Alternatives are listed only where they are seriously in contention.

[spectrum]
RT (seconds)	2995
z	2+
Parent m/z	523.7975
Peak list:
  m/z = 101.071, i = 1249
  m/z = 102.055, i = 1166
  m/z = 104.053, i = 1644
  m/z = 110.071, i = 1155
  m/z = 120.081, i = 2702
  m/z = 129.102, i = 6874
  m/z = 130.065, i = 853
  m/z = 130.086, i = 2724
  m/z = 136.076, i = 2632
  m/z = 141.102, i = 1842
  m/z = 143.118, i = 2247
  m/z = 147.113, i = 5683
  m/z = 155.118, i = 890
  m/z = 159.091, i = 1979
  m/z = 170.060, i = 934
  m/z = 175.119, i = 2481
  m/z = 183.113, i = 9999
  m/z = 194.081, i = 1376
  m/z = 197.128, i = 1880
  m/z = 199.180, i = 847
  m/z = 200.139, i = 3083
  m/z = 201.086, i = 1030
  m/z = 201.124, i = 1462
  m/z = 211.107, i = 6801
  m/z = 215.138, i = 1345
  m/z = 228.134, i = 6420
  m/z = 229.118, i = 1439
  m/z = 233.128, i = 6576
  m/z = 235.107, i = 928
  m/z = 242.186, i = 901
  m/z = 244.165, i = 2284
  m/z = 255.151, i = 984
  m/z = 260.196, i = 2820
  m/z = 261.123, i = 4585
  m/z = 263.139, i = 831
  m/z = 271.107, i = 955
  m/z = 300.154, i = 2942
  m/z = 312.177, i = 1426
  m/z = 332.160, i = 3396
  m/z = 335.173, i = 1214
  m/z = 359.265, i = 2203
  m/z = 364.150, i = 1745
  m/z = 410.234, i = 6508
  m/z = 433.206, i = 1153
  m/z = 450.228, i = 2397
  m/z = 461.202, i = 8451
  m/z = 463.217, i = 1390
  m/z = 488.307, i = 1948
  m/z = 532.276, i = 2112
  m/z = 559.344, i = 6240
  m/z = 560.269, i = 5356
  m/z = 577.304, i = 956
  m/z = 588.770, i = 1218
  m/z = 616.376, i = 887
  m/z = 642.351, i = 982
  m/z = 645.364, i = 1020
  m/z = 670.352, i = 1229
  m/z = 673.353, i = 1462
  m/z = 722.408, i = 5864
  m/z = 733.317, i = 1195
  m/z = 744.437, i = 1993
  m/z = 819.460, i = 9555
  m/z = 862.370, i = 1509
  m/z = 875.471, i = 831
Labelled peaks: 147.11 = y1 | 260.20 = y2 | 359.27 = y3 | 488.31 = y4 | 559.34 = y5 | 722.41 = y6 | 819.46 = y7 | 410.23 = y7++ | 228.13 = b2 | 129.10 = y1-H2O | 130.09 = y1-NH3 | 242.19 = y2-H2O | 211.11 = b2-NH3 | 200.14 = a2 | 300.15 = internal AEV | 332.16 = internal PYA | 364.15 = internal YAE | 461.20 = internal PYAE | 463.22 = internal YAEV | 560.27 = internal PYAEV | 673.35 = internal PYAEVL | 102.06 = imm E | 136.08 = imm Y
Suggested sequence: LNPYAEVLK (prob. 99%)
Molecular formula: C49H79N11O14; Precursor error: -0.3 ppm; Share of listed intensity explained: 56%; Bond coverage: 7 of 8; From protein: Large ribosomal subunit protein uL4 (RpL4, P09180); Residues: 331-339; Order not fixed by the main ion series: L1-N2

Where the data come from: The material is from Drosophila melanogaster. Protease used: trypsin. Fragmentation by HCD; spectra measured on Q Exactive.